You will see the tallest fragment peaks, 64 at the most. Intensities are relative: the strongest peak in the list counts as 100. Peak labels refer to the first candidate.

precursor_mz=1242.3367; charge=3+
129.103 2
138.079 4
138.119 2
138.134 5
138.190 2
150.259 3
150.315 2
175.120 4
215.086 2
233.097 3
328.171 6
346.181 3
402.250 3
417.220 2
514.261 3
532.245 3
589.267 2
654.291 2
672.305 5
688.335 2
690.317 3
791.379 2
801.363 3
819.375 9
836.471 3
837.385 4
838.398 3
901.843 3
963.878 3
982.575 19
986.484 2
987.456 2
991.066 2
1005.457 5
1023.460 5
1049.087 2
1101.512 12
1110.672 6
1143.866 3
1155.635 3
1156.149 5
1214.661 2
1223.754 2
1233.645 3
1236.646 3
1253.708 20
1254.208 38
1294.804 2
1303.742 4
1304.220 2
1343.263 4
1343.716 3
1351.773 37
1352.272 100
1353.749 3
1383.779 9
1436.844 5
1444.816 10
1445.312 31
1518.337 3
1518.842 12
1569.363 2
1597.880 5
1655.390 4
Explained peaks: 175.120 y1, 215.086 b2-H2O, 233.097 b2, 328.171 b3-H2O, 346.181 b3, 417.220 b4, 532.245 b5, 589.267 b6, 672.305 b7-H2O, 690.317 b7, 819.375 b8-H2O, 837.385 b8, 982.575 y9, 991.066 y19^2, 1005.457 b9-H2O, 1023.460 b9, 1110.672 y10, 1155.635 y22^2, 1223.754 y11, 1236.646 precursor-NH3^3, 1253.708 y24^2, 1254.208 y24^2 iso1, 1294.804 y12, 1343.263 y26-NH3^2, 1351.773 y26^2, 1352.272 y26^2 iso1, 1444.816 y27^2, 1445.312 y27^2 iso1, 1518.337 y28^2
Peptide: MTLADGTFWPVPVTLDVSKDDAAAIKPGQEIALVR [0.99]
Mods: none; Calculated monoisotopic mass: 3723.9546 Da; Precursor error: +9.0 ppm; Intensity explained: 72%; Cleavages seen: 16 of 34; Source protein: sulfate adenylyltransferase (sat, Q72CI8); Taxon: Nitratidesulfovibrio vulgaris; Order not fixed by the main ion series: M1-T2, P10-V11, P12-V13, T14-D16, V17-A23, P27-V34

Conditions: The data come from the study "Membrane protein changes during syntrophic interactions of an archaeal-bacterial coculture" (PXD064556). Organisms in this study: Nitratidesulfovibrio vulgaris str. Hildenborough and Methanococcus maripaludis S2. Peptides were generated by digestion with trypsin. Instrument used: Orbitrap Exploris 480. Fragmentation used: HCD.